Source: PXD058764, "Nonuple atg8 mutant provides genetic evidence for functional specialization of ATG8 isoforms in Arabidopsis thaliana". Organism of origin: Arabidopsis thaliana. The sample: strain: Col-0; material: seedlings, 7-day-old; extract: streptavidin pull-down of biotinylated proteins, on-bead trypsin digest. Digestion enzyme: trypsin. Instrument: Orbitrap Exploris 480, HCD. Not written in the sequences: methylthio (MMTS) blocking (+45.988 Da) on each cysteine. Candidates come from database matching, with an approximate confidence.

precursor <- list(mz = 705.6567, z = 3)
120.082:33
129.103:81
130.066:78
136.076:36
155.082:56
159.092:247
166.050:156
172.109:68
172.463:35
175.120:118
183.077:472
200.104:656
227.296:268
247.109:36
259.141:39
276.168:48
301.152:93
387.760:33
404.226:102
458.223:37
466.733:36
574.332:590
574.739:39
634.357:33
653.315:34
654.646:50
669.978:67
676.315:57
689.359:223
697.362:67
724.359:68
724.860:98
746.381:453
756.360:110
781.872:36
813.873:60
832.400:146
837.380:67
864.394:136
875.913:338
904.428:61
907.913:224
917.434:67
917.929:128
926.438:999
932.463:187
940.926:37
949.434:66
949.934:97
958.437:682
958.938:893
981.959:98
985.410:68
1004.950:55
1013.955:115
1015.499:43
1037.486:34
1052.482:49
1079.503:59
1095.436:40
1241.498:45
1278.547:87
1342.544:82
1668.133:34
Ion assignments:
* 175.120 = y(1)+ +R
* 276.168 = y(2)+ +T
* 404.226 = y(3)+ +Q
* 574.332 = y(5)+ +GL
* 689.359 = y(6)+ +D
* 746.381 = y(7)+ +G
* 932.463 = y(8)+ +W
* 466.733 = y(8)++
* 1079.503 = y(9)+ +M(ox)
* 756.360 = y(12)++ +RFE
* 813.873 = y(13)++ +D
* 864.394 = y(14)++ +T
* 907.913 = y(15)++ +S
* 958.437 = y(16)++ +T
* 200.104 = b(2)+ +AQ
* 301.152 = b(3)+ +T
* 259.141 = y(2)-NH3+
* 458.223 = y(8)-NH3++
* 1015.499 = y(9)-CH4SO+
* 724.359 = y(12)-CH4SO++
* 781.872 = y(13)-CH4SO++
* 832.400 = y(14)-CH4SO++
* 875.913 = y(15)-CH4SO++
* 926.438 = y(16)-CH4SO++
* 949.434 = y(16)-H2O++
* 1013.955 = y(17)-NH3++
* 183.077 = b(2)-NH3+
* 172.109 = a(2)+
* 120.082 = imm(F)
* 159.092 = imm(W)
* 724.860 = y(12)-CH4SO++ iso1
* 949.934 = y(16)-H2O++ iso1
* 958.938 = y(16)++ iso1
Assignment: AQTSTDRFEM(ox)WGDGLQTR (confidence 99%)
Modifications: oxidation on M10
Formula: C88H135N27O32S
Explained intensity: 78%
Backbone bonds with an ion: 13 of 17
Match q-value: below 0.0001
Protein match: GDP-mannose 3,5-epimerase (At5g28840, Q93VR3)
Residues: 226-243
Species: Arabidopsis thaliana